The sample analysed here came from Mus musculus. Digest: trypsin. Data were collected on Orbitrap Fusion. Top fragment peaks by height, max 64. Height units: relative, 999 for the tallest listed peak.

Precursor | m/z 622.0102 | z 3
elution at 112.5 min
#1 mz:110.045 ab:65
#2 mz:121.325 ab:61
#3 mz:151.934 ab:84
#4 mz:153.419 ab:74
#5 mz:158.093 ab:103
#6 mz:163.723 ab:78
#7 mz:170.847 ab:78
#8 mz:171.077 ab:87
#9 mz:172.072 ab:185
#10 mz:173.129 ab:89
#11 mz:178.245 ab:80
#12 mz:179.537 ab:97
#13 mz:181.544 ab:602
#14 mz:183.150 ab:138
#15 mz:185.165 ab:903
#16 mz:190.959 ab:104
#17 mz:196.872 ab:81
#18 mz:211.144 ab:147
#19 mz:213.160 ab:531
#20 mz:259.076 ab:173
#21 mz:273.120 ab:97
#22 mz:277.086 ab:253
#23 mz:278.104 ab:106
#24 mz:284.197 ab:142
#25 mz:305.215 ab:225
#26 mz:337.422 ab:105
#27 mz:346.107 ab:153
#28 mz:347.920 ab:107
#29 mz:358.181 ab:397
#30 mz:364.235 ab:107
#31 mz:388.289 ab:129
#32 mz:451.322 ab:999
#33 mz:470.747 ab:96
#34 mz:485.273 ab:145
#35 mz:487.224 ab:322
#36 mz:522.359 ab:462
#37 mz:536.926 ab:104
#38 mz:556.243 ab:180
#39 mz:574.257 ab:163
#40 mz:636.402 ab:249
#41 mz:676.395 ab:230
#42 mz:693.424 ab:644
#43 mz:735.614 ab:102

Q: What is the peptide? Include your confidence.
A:
* VLASNPIM(ox)ESIGNAK(tmtpro) [confident]

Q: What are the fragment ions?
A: y1 +K(tmtpro) 451.322, y2 +A 522.359, y3 +N 636.402, y4 +G 693.424, b2 +VL 213.160, b3 +A 284.197, b5 +SN 485.273, y4-NH3 676.395, a2 185.165, int. GN 172.072, int. PI-CO 183.150, int. PI 211.144, int. M(ox)E-H2O 259.076, int. ASN 273.120, int. M(ox)E 277.086, int. PIM(ox) 358.181, int. PIM(ox)E 487.224, int. PIM(ox)ES 574.257, cleaved tag 305.215

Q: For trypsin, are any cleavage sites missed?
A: None.